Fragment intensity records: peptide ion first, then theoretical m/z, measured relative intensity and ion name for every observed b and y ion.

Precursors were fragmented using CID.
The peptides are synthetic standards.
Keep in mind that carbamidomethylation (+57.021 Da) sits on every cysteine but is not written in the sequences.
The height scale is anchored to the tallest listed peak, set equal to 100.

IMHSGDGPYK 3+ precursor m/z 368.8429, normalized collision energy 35
147.113:2 y1
204.118:3 y3²⁺
232.629:3 y4²⁺
310.176:2 y2
321.139:10 b6²⁺
349.650:1 b7²⁺
362.169:3 y7²⁺
382.191:3 b3
398.176:3 b8²⁺
407.229:4 y3
430.698:11 y8²⁺
464.250:9 y4
479.708:2 b9²⁺
496.219:100 y9²⁺
579.277:2 y5
636.299:2 y6
641.271:1 b6
698.293:2 b7
723.331:4 y7

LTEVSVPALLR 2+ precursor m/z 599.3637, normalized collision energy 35
215.139:4 b2
285.192:2 y5²⁺
288.203:2 y2
344.182:8 b3
401.287:3 y3
427.777:6 y8²⁺
443.250:17 b4
472.324:3 y4
492.298:9 y9²⁺
530.282:10 b5
542.822:15 y10²⁺
569.377:100 y5
629.350:20 b6
668.445:18 y6
726.403:4 b7
755.477:54 y7
797.440:2 b8
854.546:15 y8
910.524:2 b9
983.588:14 y9
1084.636:2 y10

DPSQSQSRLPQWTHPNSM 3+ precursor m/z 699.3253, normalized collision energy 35
213.087:2 b2
237.090:1 y2
300.119:5 b3
428.178:7 b4
443.704:12 b8²⁺
448.186:18 y4
500.246:19 b9²⁺
515.210:5 b5
549.245:22 y9²⁺
585.245:5 y5
605.787:5 y10²⁺
612.802:11 b11²⁺
643.268:11 b6
683.838:8 y11²⁺
686.293:5 y6
727.354:25 y12²⁺
730.300:3 b7
756.365:4 b13²⁺
791.383:22 y13²⁺
824.895:24 b14²⁺
834.899:100 y14²⁺
872.372:9 y7
873.421:7 b15²⁺
886.401:5 b8
898.928:31 y15²⁺
930.443:4 b16²⁺
942.445:40 y16²⁺
973.959:6 b17²⁺
990.971:2 y17²⁺
999.485:10 b9
1000.431:8 y8
1097.483:21 y9
1210.567:2 y10